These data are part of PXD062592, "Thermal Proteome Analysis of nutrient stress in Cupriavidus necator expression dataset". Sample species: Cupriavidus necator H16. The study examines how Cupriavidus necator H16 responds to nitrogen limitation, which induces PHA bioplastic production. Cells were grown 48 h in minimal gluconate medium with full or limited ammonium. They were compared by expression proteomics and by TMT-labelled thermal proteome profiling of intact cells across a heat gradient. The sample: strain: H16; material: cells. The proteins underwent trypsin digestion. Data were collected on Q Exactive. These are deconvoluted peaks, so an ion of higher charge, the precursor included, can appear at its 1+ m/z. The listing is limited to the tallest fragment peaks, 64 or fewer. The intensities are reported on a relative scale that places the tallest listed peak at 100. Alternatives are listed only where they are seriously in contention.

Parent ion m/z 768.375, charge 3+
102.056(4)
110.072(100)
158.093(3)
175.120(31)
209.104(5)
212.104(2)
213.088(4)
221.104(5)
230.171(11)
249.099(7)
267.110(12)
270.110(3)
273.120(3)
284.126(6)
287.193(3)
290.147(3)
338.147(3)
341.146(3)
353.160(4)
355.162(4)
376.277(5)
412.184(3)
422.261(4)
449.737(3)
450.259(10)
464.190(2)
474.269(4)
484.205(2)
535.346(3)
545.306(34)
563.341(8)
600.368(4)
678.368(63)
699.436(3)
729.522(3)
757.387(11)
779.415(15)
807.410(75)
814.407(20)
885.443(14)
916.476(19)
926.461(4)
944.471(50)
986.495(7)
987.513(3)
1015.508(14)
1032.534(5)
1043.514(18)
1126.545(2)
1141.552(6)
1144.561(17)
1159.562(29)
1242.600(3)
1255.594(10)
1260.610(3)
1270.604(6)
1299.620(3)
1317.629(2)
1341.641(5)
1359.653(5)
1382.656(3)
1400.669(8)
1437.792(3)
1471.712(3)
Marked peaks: nothing assigned
ID: unidentified
Precursor neutral mass: 2302.103 Da